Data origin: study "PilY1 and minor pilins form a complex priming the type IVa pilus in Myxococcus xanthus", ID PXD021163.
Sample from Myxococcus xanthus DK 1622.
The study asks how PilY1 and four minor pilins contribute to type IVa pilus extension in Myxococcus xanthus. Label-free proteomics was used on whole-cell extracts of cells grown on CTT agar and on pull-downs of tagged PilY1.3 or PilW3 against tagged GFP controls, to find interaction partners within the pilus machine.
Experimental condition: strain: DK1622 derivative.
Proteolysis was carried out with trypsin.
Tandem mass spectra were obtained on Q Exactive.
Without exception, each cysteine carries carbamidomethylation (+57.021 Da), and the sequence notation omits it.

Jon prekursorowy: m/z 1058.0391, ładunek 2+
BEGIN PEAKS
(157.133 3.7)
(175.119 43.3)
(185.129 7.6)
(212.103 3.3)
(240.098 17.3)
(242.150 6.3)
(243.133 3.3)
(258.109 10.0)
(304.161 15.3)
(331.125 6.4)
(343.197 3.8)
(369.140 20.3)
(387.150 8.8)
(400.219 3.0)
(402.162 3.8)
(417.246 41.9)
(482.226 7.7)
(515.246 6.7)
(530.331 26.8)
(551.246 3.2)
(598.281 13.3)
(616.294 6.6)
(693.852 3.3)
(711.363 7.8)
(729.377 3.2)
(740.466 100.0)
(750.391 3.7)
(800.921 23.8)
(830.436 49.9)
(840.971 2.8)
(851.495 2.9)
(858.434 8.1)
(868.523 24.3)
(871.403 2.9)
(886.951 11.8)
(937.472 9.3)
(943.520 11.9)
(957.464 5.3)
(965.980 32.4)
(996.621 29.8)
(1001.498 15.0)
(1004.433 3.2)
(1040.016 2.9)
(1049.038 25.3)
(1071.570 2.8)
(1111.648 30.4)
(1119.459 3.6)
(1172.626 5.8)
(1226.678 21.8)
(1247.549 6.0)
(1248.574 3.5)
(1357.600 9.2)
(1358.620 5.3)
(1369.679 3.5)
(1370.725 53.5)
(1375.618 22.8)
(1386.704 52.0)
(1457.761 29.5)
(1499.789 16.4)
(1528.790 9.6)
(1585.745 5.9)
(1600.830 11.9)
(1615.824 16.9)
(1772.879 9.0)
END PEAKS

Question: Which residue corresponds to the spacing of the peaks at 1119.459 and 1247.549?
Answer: The spacing of 128.090 matches lysine (K), whose residue mass is 128.095.

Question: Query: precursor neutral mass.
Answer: Computed: 2114.064 Da. Method: (m/z − 1.00728) × 2.

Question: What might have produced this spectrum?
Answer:
#1 LAGTGDTLCDDKQPIILER - 0.99

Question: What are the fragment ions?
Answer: a2 at 157.13, y1 at 175.12, b2 at 185.13, b3 at 242.15, internal LE at 243.13, y2 at 304.16, internal GTGD at 331.13, b4 at 343.20, b5 at 400.22, y3 at 417.25, b6 at 515.25, y4 at 530.33, b7-H2O at 598.28, b7 at 616.29, y11²⁺ at 693.85, b8-H2O at 711.36, b8 at 729.38, y6 at 740.47, y12²⁺ at 750.39, y13²⁺ at 800.92, y7-NH3 at 851.50, y14²⁺ at 858.43, y7 at 868.52, b9-H2O at 871.40, y15²⁺ at 886.95, y16²⁺ at 937.47, y17-NH3²⁺ at 957.46, y17²⁺ at 965.98, y8 at 996.62, y18²⁺ at 1001.50, b10 at 1004.43, p-H2O²⁺ at 1049.04, y9 at 1111.65, b11 at 1119.46, y10 at 1226.68, b12 at 1247.55, b13-H2O at 1357.60, y11-NH3 at 1369.68, b13 at 1375.62, y11 at 1386.70, y12 at 1499.79, b15 at 1585.75, y13 at 1600.83, y15 at 1772.88

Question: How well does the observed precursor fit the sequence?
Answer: Referenced to the computed m/z of 1058.0412, the error is -1.9 ppm.

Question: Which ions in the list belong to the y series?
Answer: y1, y2, y3, y4, y6, y7, y8, y9, y10, y11, y12, y13, y14, y15, y16, y17 and y18.

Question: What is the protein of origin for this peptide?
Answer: Elongation factor G 2 (fusA2, Q1D777), residues 387 to 405.

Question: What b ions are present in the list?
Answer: b2, b3, b4, b5, b6, b7, b8, b10, b11, b12, b13 and b15.